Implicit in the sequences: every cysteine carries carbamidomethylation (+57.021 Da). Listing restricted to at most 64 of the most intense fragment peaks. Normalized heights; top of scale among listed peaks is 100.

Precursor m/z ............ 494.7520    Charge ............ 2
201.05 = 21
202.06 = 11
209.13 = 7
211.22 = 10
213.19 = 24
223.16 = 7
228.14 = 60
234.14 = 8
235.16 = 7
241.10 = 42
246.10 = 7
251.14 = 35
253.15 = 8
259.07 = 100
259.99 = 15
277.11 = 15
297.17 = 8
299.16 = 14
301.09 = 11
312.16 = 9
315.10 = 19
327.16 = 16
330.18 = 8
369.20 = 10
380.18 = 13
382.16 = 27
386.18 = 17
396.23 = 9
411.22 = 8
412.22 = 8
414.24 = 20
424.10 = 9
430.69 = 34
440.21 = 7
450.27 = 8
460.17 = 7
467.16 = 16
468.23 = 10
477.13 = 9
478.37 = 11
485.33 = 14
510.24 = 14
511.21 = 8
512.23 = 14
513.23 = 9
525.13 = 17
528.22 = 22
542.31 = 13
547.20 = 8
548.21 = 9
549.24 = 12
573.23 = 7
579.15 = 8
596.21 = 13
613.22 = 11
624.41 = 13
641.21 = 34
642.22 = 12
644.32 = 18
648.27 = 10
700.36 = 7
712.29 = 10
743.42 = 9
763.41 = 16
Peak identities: y2+ 277.11 | b2+ 228.14 | b3+ 327.16 | b4+ 414.24 | b5+ 528.22 | b6+ 641.21 | b7+ 712.29 | y2-H2O+ 259.07 | y3-H2O+ 330.18 | y6-H2O+ 644.32 | b4-H2O+ 396.23 | b5-H2O+ 510.24 | a3+ 299.16 | b6+ 13C 642.22
Plausible peptides:
- VQVSNLAEE 99%
Chemical formula: C41H69N11O17
Calculated monoisotopic mass: 987.4873 Da
Matched intensity: 35%
Cleavages seen: 6 of 8
Protein: Uncharacterized protein (zpbU, S5DQ55)
Protein positions: 103-111
Observed mass: 987.489 Da

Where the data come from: This one is from Bacillus subtilis subsp. subtilis NCIB 3610 = ATCC 6051 = DSM 10. Experimental condition: strain: NCIB 3610; material: pellicle biofilm cells; time: 32 h. The digesting enzyme was trypsin. The fragments were produced by HCD. MS2 resolution: low (0.5 m/z tolerance).